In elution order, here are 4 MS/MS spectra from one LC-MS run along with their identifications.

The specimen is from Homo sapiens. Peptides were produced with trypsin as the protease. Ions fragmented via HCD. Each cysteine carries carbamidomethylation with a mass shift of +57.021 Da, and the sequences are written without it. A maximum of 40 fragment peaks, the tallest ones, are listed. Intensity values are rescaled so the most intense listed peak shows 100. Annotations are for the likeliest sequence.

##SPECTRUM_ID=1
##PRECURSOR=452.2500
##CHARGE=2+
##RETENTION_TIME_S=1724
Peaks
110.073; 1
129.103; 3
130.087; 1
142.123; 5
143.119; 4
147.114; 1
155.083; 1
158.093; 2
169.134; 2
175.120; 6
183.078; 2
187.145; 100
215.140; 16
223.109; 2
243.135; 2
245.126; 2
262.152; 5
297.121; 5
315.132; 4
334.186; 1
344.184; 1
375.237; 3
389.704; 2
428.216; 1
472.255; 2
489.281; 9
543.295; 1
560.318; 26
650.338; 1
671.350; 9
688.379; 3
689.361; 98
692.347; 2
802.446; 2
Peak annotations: y1 at 175.120 | y2 at 262.152 | y3 at 375.237 | y4 at 489.281 | y5 at 560.318 | y6 at 689.361 | y7 at 802.446 | b2 at 215.140 | b3 at 344.184 | y1-NH3 at 158.093 | y2-NH3 at 245.126 | y4-NH3 at 472.255 | y5-NH3 at 543.295 | y6-H2O at 671.350 | a2 at 187.145 | int(IQ[+0.9840]) at 243.135 | int(Q[+0.9840]AN) at 315.132 | int(IQ[+0.9840]AN) at 428.216
Peptide: TIQ[+0.9840]ANLSR
Est. probability: 0.99
Explained intensity: 89% | Protein's organism: Homo sapiens | Order not fixed by the main ion series: none

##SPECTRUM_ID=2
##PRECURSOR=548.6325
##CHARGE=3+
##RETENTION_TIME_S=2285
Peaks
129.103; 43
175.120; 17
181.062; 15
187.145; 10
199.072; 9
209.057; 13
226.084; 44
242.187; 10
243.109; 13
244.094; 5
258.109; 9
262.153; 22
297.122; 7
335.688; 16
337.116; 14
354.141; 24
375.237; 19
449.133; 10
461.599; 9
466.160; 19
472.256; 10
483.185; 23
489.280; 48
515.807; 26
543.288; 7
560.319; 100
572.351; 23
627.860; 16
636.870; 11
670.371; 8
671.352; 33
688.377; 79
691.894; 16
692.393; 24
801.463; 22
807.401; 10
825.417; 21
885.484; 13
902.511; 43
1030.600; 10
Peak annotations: y1 at 175.120 | y2 at 262.153 | y3 at 375.237 | y4 at 489.280 | y5 at 560.319 | y6 at 688.377 | y7 at 801.463 | y8 at 902.511 | y9 at 1030.600 | y9++ at 515.807 | y10++ at 572.351 | y11++ at 636.870 | b2 at 244.094 | y4-NH3 at 472.256 | y5-NH3 at 543.288 | y6-H2O at 670.371 | y6-NH3 at 671.352 | y6-H2O++ at 335.688 | y8-NH3 at 885.484 | y11-H2O++ at 627.860 | y12-H2O++ at 691.894 | y12-NH3++ at 692.393 | b2-H2O at 226.084 | b3-H2O at 354.141 | b4-H2O at 483.185 | b7-H2O at 825.417 | int(LK) at 242.187 | int(NQ) at 243.109 | int(QE) at 258.109
Peptide: ENQELKTIQANLSR
Est. probability: 0.99
Explained intensity: 82% | Protein's organism: Homo sapiens | Order not fixed by the main ion series: E1-N2

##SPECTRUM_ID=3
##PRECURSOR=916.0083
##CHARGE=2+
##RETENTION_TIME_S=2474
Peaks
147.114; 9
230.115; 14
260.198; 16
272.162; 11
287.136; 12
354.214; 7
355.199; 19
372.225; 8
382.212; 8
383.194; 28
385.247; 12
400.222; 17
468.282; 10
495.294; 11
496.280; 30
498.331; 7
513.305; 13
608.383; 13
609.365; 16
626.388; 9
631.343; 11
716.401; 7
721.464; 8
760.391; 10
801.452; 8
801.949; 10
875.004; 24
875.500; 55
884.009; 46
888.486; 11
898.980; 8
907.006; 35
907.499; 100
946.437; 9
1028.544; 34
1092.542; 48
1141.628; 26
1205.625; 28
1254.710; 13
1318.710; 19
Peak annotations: y1 at 147.114 | y2 at 260.198 | y5 at 631.343 | y6 at 760.391 | y7 at 888.486 | y9 at 1092.542 | y10 at 1205.625 | y11 at 1318.710 | y12++ at 716.401 | y14++ at 801.452 | b2 at 230.115 | b3 at 287.136 | b4 at 400.222 | b5 at 513.305 | b6 at 626.388 | y9-CH4SO at 1028.544 | y10-CH4SO at 1141.628 | y11-CH4SO at 1254.710 | b4-H2O at 382.212 | b4-NH3 at 383.194 | b5-H2O at 495.294 | b5-NH3 at 496.280 | b6-H2O at 608.383 | b6-NH3 at 609.365 | b7-H2O at 721.464 | a4 at 372.225 | p-CH4SO++ at 884.009 | p-H2O++ at 907.006 | p-NH3++ at 907.499 | int(TGL) at 272.162 | int(TGLL) at 385.247 | y14++ isotope at 801.949
Peptide: QTGLLLLGM[+15.9949]KENQELK
Est. probability: 0.99
Explained intensity: 82% | Protein's organism: Homo sapiens | Order not fixed by the main ion series: Q1-T2, G8-M9, N12-E14

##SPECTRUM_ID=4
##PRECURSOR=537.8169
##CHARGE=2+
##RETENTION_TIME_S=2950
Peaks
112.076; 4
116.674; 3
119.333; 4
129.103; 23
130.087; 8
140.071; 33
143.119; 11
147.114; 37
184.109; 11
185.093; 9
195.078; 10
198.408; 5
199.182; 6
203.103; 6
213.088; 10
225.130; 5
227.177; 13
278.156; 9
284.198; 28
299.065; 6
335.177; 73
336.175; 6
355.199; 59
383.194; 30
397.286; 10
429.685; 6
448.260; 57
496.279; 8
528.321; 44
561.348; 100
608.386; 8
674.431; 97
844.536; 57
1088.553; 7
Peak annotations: y1 at 147.114 | y2 at 278.156 | y3 at 335.177 | y4 at 448.260 | y5 at 561.348 | y6 at 674.431 | y8 at 844.536 | y1-H2O at 129.103 | y1-NH3 at 130.087 | b2-H2O at 213.088 | b4-H2O at 383.194 | b5-H2O at 496.279 | a2 at 203.103 | int(LL-CO) at 199.182 | int(LL) at 227.177 | int(GLL) at 284.198 | int(GLLL) at 397.286
Peptide: Q[+0.9840]TGLLLLGMK
Est. probability: 0.99
Explained intensity: 71% | Protein's organism: Homo sapiens | Order not fixed by the main ion series: Q1-T2, G3-L4